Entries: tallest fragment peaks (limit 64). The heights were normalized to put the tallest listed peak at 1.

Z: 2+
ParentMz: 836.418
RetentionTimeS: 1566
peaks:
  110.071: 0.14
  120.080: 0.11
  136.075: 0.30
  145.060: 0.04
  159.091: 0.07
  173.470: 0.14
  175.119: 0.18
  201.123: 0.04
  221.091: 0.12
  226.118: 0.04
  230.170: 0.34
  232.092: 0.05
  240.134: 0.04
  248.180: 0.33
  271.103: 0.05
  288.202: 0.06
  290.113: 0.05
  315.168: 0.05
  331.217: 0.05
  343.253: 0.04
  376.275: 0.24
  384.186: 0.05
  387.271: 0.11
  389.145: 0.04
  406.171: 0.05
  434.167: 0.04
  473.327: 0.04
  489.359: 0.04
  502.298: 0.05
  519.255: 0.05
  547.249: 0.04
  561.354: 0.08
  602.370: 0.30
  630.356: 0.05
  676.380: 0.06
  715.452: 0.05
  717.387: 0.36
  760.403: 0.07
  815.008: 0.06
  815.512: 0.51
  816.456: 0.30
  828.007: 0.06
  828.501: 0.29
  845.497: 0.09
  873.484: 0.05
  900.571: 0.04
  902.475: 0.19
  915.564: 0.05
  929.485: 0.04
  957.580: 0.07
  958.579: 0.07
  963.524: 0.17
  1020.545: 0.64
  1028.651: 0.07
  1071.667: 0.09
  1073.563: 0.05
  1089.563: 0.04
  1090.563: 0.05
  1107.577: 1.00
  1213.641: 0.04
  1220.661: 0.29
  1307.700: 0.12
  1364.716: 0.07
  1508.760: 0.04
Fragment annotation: 1107.577: y10, 1020.545: y9, 717.387: y6, 136.075: immonium Y, 816.456: y7, 1220.661: y11, 175.119: y1, 963.524: y8, 1307.700: y12, 221.091: b2, 387.271: y3, 120.080: immonium F, 1364.716: y13, 288.202: y2, 315.168: internal VSQ, 290.113: b3-18, 232.092: internal SGS, 630.356: y5, 1090.563: y10-18 isotope, 502.298: y4, 1089.563: y10-18, 434.167: b5-18, 1508.760: y15, 201.123: internal SL, 547.249: b6-18, 145.060: internal GS
Proposed sequence: YGSGSLSGFVSQDVLR - 99%
PTMs: none
Chemical formula: C73H114N20O25
Explained intensity: 52%
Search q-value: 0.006
Protein match: Aspartic-type endopeptidase-like protein (CTHT_0016370, G0S288)
Precursor neutral mass: 1670.821 Da
Residues the ladder does not order: none

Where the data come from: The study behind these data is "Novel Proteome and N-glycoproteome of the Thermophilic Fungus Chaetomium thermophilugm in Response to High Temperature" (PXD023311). Source organism: Thermochaetoides thermophila. Sample conditions: strain: CGMCC 3.17990; material: mycelium; medium: CCM medium; time: 3 days growth; temperature: 30, 50 and 55 °C mixed in one TMT set; fraction: 4. Protein digestion was performed with trypsin. Instrument: Q Exactive Plus; fragmentation: HCD.